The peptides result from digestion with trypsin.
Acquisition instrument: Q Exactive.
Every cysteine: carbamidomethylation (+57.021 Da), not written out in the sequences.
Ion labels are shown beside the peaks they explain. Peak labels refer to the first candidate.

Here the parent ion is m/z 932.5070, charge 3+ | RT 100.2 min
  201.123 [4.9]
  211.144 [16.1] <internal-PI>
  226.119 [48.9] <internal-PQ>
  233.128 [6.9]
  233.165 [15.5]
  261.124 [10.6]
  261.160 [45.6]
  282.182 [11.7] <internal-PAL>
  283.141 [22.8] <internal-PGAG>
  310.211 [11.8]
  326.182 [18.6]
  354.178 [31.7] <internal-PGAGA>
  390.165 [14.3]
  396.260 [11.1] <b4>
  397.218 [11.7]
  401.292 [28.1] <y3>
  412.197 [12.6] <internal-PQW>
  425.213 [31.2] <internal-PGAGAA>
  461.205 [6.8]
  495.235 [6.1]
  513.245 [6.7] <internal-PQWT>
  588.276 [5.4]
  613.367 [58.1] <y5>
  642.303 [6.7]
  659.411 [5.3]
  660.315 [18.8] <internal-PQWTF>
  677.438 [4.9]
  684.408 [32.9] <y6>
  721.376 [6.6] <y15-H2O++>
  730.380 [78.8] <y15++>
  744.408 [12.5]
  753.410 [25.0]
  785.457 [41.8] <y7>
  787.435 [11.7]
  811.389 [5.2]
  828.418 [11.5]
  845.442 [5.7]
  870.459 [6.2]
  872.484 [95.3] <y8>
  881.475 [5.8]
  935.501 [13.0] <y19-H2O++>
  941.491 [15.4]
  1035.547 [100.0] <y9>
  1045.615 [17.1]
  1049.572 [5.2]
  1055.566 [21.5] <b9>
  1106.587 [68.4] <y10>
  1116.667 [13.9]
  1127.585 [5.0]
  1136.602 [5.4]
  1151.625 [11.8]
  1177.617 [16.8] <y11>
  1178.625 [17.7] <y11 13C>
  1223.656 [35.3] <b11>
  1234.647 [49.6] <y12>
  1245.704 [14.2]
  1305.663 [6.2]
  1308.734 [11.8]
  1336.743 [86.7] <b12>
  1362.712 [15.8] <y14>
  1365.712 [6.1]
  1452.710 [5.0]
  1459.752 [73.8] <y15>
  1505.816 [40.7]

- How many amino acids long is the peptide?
  Residues: 27.

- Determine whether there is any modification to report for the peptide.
  No modifications to list.

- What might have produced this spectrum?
  GKPIPQWTFPALPGAGAAYSTAPDLLR - fairly confident

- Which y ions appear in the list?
  y3, y5, y6, y7, y8, y9, y10, y11, y12, y14 and y15.

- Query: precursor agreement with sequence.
  Using the theoretical m/z of 932.5008, one obtains an error of +6.6 ppm.

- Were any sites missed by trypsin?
  Zero missed sites.

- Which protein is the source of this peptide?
  Beta-lactamase (MXAN_5519, Q1D111), residues 273 to 299.